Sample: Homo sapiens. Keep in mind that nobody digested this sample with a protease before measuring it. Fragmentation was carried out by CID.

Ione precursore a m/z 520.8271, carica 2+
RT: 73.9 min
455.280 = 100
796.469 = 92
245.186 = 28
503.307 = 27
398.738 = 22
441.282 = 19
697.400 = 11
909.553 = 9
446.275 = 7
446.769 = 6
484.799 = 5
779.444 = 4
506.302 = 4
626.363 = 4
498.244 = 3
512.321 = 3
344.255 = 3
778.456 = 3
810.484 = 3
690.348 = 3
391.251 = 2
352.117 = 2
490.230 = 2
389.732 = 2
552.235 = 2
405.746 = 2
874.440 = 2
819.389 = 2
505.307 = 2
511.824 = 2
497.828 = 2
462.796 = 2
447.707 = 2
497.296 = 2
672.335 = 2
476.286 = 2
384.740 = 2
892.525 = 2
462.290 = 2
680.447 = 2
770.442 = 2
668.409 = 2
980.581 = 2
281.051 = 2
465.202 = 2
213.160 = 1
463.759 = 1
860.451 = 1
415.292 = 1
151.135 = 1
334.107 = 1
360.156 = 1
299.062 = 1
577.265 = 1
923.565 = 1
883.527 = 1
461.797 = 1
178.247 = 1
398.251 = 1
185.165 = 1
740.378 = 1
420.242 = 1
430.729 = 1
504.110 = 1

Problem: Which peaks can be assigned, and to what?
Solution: 245.186 y2 | 344.255 y3 | 415.292 y4 | 398.251 b3 | 626.363 b5 | 697.400 b6 | 796.469 b7 | 398.738 b7^2 | 909.553 b8 | 455.280 b8^2 | 778.456 b7-H2O | 779.444 b7-NH3 | 389.732 b7-H2O^2 | 892.525 b8-NH3 | 446.275 b8-H2O^2 | 446.769 b8-NH3^2 | 511.824 prec-H2O^2 | 185.165 int. VL-CO | 213.160 int. VL

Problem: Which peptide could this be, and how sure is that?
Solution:
* QRIDLAVLL, 99%